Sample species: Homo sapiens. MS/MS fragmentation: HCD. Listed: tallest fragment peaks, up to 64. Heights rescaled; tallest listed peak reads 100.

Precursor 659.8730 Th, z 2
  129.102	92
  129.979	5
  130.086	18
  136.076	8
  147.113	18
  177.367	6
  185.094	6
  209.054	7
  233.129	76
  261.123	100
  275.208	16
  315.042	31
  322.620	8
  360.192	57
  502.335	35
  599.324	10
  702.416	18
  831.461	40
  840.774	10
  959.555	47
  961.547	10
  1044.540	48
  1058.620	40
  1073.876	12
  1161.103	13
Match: PYVKEAENLKK
Probability: 99%
Modified residues: none | Molecular formula: C60H99N15O18 | Theoretical neutral mass: 1317.7293 Da | Precursor mass error: +1.7 ppm | Explained intensity: 85% | Bonds covered: 7 of 10 | Source protein: Interferon gamma (IFNG, P01579) | Position in protein: 26-36 | Species: Homo sapiens | Neutral mass: 1317.731 Da | Residues the ladder does not order: P1-Y2, A6-E7, N8-L9
Identified fragments:
- y1-H2O, 129.102
- y1-NH3, 130.086
- imm Y, 136.076
- y1, 147.113
- a2, 233.129
- b2, 261.123
- y2, 275.208
- b3, 360.192
- y4, 502.335
- b5-H2O, 599.324
- y6, 702.416
- y7, 831.461
- y8, 959.555
- b9, 1044.540
- y9, 1058.620